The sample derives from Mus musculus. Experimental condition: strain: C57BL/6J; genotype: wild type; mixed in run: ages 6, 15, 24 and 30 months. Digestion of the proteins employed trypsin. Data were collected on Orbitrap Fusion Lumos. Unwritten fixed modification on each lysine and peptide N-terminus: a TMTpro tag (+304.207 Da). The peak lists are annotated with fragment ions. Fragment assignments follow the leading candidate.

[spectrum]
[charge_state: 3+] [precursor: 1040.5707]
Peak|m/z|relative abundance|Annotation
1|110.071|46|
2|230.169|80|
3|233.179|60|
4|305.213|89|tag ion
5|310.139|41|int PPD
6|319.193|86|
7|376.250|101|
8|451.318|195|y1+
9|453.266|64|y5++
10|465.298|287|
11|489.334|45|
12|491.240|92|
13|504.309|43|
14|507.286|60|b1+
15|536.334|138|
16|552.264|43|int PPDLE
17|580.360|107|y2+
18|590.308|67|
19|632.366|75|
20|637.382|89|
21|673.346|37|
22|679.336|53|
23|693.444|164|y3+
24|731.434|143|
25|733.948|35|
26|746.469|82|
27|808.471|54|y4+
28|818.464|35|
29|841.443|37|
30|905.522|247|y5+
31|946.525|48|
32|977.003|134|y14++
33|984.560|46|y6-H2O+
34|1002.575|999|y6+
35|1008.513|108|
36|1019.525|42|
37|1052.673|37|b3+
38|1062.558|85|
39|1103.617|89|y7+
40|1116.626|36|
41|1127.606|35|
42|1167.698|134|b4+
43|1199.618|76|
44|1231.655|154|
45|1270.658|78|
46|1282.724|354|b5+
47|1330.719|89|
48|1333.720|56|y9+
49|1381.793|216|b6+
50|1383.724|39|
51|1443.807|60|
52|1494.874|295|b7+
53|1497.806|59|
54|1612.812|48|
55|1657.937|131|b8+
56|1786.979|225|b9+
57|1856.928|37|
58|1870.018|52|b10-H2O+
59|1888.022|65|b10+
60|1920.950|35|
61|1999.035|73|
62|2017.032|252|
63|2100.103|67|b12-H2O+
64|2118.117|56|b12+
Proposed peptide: W(ox)LKDDVLYETETPPDLEK
Probability: 90%
Molecular formula: C124[13C]21H226N24[15N]6O44 | Precursor mass error: +0.2 ppm | Share of listed intensity explained: 57% | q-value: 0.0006 | Source protein: Myomesin 2 (Myom2, Q14BI5) | Protein positions: 1163-1180 | Organism: Mus musculus | Stretches of unproven order: L2-K3